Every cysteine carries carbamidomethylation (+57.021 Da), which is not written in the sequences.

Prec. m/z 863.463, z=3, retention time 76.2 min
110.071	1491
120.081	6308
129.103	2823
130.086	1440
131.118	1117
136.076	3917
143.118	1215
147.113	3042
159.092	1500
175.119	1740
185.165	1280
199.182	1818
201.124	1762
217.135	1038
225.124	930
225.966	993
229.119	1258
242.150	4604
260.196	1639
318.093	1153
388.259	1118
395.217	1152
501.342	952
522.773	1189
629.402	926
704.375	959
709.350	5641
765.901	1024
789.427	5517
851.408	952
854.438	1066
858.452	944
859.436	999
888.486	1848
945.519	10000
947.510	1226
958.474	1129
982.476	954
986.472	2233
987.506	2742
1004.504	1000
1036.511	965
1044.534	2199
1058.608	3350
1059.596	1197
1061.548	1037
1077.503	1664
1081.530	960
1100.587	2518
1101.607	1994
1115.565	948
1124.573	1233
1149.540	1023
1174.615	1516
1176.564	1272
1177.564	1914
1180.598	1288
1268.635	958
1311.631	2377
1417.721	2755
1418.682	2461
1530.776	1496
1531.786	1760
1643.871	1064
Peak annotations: 147.113 = y1 +K, 260.196 = y2 +I, 388.259 = y3 +Q, 501.342 = y4 +I, 629.402 = y5 +Q, 789.427 = y6 +C, 395.217 = y6(2+), 888.486 = y7 +V, 945.519 = y8 +G, 1058.608 = y9 +L, 1124.573 = y19(2+), 242.150 = b2 +LQ, 1417.721 = b12, 709.350 = b12(2+), 1530.776 = b13 +L, 765.901 = b13(2+), 1643.871 = b14 +L, 1044.534 = b18(2+), 129.103 = y1-H2O, 130.086 = y1-NH3, 1115.565 = y19-H2O(2+), 225.124 = b2-NH3, 201.124 = int(LS), 229.119 = int(DL), 318.093 = int(SDD), 120.081 = imm. F, 1531.786 = b13 iso1
Best candidate: LQVFDRDLLSDDLLGVCQIQIK (prob. 0.99)
PTMs: only the fixed ones
Elemental formula: C114H190N30O36S
Observed mass: 2587.367 Da
Order taken from the database: L1-Q2, F4-D12

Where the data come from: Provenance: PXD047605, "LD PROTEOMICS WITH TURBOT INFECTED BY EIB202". Sampled organism(s): Scophthalmus maximus. Proteins were subjected to digestion with trypsin. Mass spectrometer Q Exactive HF, fragmentation HCD.